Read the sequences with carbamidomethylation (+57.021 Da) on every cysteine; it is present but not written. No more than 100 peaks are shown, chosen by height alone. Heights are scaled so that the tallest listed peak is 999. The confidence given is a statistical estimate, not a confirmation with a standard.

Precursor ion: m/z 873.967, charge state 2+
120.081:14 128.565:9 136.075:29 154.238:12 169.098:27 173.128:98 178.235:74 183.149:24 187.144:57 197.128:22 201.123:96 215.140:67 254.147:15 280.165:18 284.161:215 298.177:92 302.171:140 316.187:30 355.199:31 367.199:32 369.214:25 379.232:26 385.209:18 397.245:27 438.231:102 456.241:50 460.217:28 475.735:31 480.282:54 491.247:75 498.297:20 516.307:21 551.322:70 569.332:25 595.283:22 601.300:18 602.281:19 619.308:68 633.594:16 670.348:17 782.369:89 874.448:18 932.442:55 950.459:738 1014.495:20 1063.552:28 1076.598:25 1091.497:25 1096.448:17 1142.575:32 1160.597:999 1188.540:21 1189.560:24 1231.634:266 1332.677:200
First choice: SITLTAPLPAYQGGTEK
Confidence: 99%
Modifications: none
Molecular formula: C78H127N19O26
Calculated mass: 1745.9200 Da
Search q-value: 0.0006
Protein match: Ankyrin-1-like isoform X1 (LOC113497879, A0A7E5VYS0)
Species: Trichoplusia ni
Neutral mass: 1745.919 Da
Residues whose order the peaks leave open: S1-I2, P9-A10, G13-K17
Annotation: 1160.597 [y11]; 950.459 [y9]; 1231.634 [y12]; 284.161 [b3-H2O]; 1332.677 [y13]; 302.171 [b3]; 173.128 [a2]; 201.123 [b2]; 298.177 [int TLT-H2O]; 782.369 [y7]; 491.247 [y5]; 619.308 [y6]; 215.140 [int IT]; 187.144 [int IT-CO]; 932.442 [y9-H2O]; 1142.575 [y11-H2O]; 475.735 [y9 2+]; 316.187 [int TLT]; 136.075 [immonium Y]; 1063.552 [y10]; 460.217 [int PAYQ]; 397.245 [b4-H2O]; 169.098 [int AP]; 379.232 [int APLP]; 569.332 [b6-H2O]; 197.128 [int IT-H2O]; 516.307 [b5]; 498.297 [b5-H2O]; 602.281 [y6-NH3]; 601.300 [y6-H2O]

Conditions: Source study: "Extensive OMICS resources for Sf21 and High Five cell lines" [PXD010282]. Species in the dataset: Spodoptera frugiperda and Trichoplusia ni. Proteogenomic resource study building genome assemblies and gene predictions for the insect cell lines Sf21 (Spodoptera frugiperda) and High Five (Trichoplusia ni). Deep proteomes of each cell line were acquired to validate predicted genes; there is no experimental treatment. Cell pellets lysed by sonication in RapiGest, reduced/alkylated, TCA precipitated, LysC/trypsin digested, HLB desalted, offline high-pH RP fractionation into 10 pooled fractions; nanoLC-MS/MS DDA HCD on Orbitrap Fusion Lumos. Sample conditions: strain: High Five; material: cells; extract: tryptic peptides, high pH reversed-phase prefractionated; method: MaxQuant Andromeda peak list, HCD FTMS. Proteins were proteolysed with trypsin. Fragment m/z values are singly charged equivalents where a charge could be assigned, and as recorded otherwise.